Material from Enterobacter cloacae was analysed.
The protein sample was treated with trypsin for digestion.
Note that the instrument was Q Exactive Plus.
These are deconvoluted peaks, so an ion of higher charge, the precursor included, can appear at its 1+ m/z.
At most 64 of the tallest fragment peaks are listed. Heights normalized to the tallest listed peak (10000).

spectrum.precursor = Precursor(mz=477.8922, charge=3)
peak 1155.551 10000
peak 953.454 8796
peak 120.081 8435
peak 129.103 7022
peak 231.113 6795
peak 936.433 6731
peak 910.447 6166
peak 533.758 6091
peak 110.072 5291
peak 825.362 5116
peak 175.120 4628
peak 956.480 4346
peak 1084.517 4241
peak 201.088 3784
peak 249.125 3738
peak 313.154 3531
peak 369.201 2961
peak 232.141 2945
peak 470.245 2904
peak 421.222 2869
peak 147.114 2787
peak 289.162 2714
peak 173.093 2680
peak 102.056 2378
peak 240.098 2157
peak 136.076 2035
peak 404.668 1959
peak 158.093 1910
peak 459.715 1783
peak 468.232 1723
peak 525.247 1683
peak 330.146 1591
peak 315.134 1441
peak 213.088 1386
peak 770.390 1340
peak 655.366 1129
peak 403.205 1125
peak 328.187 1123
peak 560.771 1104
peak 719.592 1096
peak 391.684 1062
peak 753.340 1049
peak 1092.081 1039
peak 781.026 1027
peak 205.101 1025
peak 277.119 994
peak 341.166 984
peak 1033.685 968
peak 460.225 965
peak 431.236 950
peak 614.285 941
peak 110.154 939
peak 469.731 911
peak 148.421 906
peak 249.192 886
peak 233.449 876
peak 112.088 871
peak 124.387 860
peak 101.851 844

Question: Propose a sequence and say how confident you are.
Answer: EFAENADK(cam)THGR [strong, 85%]

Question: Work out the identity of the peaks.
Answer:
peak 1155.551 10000 [y(10)]
peak 953.454 8796 [?]
peak 120.081 8435 [immonium F]
peak 129.103 7022 [?]
peak 231.113 6795 [?]
peak 936.433 6731 [?]
peak 910.447 6166 [?]
peak 533.758 6091 [y(9)-18^2]
peak 110.072 5291 [immonium H]
peak 825.362 5116 [?]
peak 175.120 4628 [y(1)]
peak 956.480 4346 [?]
peak 1084.517 4241 [y(9)]
peak 201.088 3784 [AE internal]
peak 249.125 3738 [a(2)]
peak 313.154 3531 [?]
peak 369.201 2961 [y(3)]
peak 232.141 2945 [y(2)]
peak 470.245 2904 [y(4)]
peak 421.222 2869 [y(7)^2]
peak 147.114 2787 [?]
peak 289.162 2714 [?]
peak 173.093 2680 [AE-28 internal]
peak 102.056 2378 [a(1)]
peak 240.098 2157 [?]
peak 136.076 2035 [?]
peak 404.668 1959 [?]
peak 158.093 1910 [y(1)-17]
peak 459.715 1783 [?]
peak 468.232 1723 [?]
peak 525.247 1683 [?]
peak 330.146 1591 [b(3)-18]
peak 315.134 1441 [AEN internal]
peak 213.088 1386 [?]
peak 770.390 1340 [y(6)]
peak 655.366 1129 [y(5)]
peak 403.205 1125 [?]
peak 328.187 1123 [y(5)^2]
peak 560.771 1104 [?]
peak 719.592 1096 [?]
peak 391.684 1062 [?]
peak 753.340 1049 [?]
peak 1092.081 1039 [?]
peak 781.026 1027 [?]
peak 205.101 1025 [?]
peak 277.119 994 [b(2)]
peak 341.166 984 [?]
peak 1033.685 968 [?]
peak 460.225 965 [?]
peak 431.236 950 [?]
peak 614.285 941 [?]
peak 110.154 939 [?]
peak 469.731 911 [y(8)-17^2]
peak 148.421 906 [?]
peak 249.192 886 [?]
peak 233.449 876 [?]
peak 112.088 871 [immonium R-17]
peak 124.387 860 [?]
peak 101.851 844 [?]

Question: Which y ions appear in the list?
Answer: y1, y2, y3, y4, y5, y6, y7, y9 and y10.

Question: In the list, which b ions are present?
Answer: b2.

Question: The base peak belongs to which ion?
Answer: m/z 1155.551 corresponds to y(10), i.e. the last 10 residues (AENADKTHGR), charge 1+.